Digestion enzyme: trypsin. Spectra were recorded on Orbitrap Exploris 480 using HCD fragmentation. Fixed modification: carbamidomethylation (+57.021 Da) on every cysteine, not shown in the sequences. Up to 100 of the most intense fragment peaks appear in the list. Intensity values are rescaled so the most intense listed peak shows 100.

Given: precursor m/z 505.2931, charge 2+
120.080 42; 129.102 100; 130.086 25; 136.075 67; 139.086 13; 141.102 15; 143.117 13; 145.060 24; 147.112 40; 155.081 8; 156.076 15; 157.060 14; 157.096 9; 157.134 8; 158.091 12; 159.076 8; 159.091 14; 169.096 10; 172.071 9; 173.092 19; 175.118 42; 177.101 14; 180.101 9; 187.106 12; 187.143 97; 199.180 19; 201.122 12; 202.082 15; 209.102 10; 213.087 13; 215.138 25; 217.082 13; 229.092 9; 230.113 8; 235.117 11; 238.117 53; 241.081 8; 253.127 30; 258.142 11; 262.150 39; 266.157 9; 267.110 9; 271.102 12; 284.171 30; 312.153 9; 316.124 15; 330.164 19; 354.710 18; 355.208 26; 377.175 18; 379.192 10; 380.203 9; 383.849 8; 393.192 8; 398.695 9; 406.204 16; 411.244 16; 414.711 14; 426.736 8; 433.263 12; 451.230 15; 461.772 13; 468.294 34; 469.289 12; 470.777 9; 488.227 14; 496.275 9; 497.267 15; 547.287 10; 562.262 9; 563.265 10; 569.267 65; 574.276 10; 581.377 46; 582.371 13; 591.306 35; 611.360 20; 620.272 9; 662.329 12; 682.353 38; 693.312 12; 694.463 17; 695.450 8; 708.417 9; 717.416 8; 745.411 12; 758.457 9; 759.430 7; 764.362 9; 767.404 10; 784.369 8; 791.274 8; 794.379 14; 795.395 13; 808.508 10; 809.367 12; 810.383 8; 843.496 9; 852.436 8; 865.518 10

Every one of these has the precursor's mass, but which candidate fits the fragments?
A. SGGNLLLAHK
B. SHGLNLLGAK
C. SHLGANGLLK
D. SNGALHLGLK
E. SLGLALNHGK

Answer: A

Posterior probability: 99%
Fragment annotation:
  129.102 y1-H2O
  581.377 y5
  147.112 y1
  468.294 y4
  284.171 y2
  355.208 y3
  130.086 y1-NH3
  145.060 b2
  694.463 y6
  316.124 b4
  202.082 b3
  461.772 y9 2+
  433.263 y8 2+
  865.518 y8
  808.508 y7